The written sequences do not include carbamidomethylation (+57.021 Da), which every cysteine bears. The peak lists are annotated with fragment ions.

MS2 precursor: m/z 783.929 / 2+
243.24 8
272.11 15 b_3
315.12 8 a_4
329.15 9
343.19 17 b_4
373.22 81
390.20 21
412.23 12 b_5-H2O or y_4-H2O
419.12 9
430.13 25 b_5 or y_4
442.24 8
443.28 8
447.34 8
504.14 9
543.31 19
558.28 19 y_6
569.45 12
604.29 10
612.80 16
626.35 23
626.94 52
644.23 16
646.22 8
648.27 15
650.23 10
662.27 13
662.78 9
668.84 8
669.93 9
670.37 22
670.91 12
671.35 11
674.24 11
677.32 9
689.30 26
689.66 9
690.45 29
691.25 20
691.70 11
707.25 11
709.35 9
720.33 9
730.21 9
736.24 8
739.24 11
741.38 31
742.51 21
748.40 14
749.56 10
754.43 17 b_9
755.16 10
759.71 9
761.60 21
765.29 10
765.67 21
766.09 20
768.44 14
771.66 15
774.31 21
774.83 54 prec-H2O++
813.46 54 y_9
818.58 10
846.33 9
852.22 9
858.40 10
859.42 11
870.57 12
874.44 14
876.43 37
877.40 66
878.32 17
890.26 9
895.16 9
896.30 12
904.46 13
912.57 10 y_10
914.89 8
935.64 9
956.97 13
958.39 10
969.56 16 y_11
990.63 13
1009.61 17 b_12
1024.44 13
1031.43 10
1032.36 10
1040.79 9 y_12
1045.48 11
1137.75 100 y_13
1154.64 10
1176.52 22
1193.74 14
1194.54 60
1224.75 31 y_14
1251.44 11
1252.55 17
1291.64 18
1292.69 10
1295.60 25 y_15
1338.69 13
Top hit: DVGASPAGVAALGAALAR, confident, 99%
PTMs: none | Formula: C67H115N21O22 | Explained intensity: 24% | Cleavages seen: 8 of 17 | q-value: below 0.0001 | Protein match: Uncharacterized protein (AB1Y20_010167, A0AB34K4A1) | Protein positions: 300-317 | Stretches of unproven order: D1-G3, A10-L12, G13-R18

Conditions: Sampled organism(s): Prymnesium parvum. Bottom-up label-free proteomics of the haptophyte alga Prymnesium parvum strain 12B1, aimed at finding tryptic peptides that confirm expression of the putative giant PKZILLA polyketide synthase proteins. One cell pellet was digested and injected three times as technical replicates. Protease used: trypsin. The instrument was Orbitrap Fusion, and the fragmentation method was CID. MS2 resolution: low (0.5 m/z tolerance).